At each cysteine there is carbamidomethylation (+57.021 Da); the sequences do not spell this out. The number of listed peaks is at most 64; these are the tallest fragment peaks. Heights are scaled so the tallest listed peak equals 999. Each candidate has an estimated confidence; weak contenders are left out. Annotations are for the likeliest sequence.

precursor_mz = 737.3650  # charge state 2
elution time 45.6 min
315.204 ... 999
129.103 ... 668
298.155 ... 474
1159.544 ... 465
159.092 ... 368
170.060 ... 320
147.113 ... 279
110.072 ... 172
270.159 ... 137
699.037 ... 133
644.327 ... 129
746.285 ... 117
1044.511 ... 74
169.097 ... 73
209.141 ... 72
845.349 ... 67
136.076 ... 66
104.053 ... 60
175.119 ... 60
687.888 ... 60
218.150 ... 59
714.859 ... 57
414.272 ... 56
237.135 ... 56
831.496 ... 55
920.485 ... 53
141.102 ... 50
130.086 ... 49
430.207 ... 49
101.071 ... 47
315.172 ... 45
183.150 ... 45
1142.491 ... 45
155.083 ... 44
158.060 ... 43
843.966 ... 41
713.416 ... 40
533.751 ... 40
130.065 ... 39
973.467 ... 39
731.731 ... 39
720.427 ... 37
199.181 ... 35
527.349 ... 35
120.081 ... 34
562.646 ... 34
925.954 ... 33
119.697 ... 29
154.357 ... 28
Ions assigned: 147.113: y1 +K; 218.150: y2 +A; 315.204: y3 +P; 414.272: y4 +V; 527.349: y5 +L; 713.416: y7 +AD; 1044.511: y10 +SDE; 644.327: y12++ +KN[Deamidated]; 430.207: b3 +WKN[Deamidated]; 1159.544: b10; 129.103: y1-H2O; 130.086: y1-NH3; 298.155: b2-NH3; 1142.491: b10-NH3; 141.102: int(PA-CO); 169.097: int(PA); 159.092: immonium W
Suggested sequence: WKN[Deamidated]SDEADLVPAK
Assignment confidence: 99%
PTMs: deamidation on N3 | Monoisotopic mass: 1472.7147 Da | Precursor error: +0.5 ppm | Explained intensity: 65% | Backbone bonds with an ion: 8 of 12 | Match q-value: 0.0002 | Stretches of unproven order: K2-N3, S4-E6, A7-D8

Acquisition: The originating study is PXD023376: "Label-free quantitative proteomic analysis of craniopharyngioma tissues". The sample was taken from Homo sapiens. Conditions of this sample: material: tumor tissue; clinical group: adamantinomatous craniopharyngioma. Digestion: trypsin. These are HCD spectra acquired on Q Exactive Plus.